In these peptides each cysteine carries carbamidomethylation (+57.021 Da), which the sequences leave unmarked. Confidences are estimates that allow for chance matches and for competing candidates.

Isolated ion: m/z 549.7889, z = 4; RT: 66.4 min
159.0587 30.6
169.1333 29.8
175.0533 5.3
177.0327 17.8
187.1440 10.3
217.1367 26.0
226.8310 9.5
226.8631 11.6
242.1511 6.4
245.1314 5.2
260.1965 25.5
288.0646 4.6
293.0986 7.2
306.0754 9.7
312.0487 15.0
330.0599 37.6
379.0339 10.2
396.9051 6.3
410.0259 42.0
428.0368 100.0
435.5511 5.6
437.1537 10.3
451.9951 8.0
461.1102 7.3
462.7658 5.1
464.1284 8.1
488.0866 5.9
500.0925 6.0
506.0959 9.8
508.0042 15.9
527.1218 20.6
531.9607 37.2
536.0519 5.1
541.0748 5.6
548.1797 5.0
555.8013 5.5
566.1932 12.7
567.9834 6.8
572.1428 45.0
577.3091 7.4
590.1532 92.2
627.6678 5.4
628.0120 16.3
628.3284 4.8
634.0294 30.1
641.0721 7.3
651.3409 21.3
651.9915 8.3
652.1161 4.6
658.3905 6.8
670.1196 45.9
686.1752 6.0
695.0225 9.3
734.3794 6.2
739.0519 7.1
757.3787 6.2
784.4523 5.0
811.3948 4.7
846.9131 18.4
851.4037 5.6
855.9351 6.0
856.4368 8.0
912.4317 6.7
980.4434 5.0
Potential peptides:
- IMAGIDKDIEGEARPQPDIK 90%
PTMs: none; Theoretical neutral mass: 2195.1256 Da; Precursor mass error: +0.4 ppm; Matched intensity: 13%; Bond coverage: 8 of 19; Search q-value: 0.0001; Neutral mass: 2195.126 Da
What each peak is:
159.0587 30.6 n/a
169.1333 29.8 n/a
175.0533 5.3 n/a
177.0327 17.8 n/a
187.1440 10.3 n/a
217.1367 26.0 a2
226.8310 9.5 n/a
226.8631 11.6 n/a
242.1511 6.4 n/a
245.1314 5.2 b2
260.1965 25.5 y2
288.0646 4.6 n/a
293.0986 7.2 n/a
306.0754 9.7 n/a
312.0487 15.0 n/a
330.0599 37.6 n/a
379.0339 10.2 n/a
396.9051 6.3 n/a
410.0259 42.0 n/a
428.0368 100.0 n/a
435.5511 5.6 n/a
437.1537 10.3 n/a
451.9951 8.0 n/a
461.1102 7.3 n/a
462.7658 5.1 y8 2+
464.1284 8.1 n/a
488.0866 5.9 n/a
500.0925 6.0 n/a
506.0959 9.8 n/a
508.0042 15.9 n/a
527.1218 20.6 n/a
531.9607 37.2 n/a
536.0519 5.1 n/a
541.0748 5.6 n/a
548.1797 5.0 n/a
555.8013 5.5 y10 2+
566.1932 12.7 n/a
567.9834 6.8 n/a
572.1428 45.0 n/a
577.3091 7.4 n/a
590.1532 92.2 n/a
627.6678 5.4 y17 3+
628.0120 16.3 n/a
628.3284 4.8 n/a
634.0294 30.1 n/a
641.0721 7.3 n/a
651.3409 21.3 y18 3+
651.9915 8.3 n/a
652.1161 4.6 n/a
658.3905 6.8 n/a
670.1196 45.9 n/a
686.1752 6.0 n/a
695.0225 9.3 y19 3+
734.3794 6.2 y13 2+
739.0519 7.1 n/a
757.3787 6.2 n/a
784.4523 5.0 n/a
811.3948 4.7 n/a
846.9131 18.4 n/a
851.4037 5.6 n/a
855.9351 6.0 y15 2+
856.4368 8.0 y15 2+ iso1
912.4317 6.7 n/a
980.4434 5.0 n/a

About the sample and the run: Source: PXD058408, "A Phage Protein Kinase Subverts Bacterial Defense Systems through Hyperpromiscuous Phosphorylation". Species of origin: Escherichia coli. The sample: material: cells. The digestion used trypsin. Fragmentation type: HCD.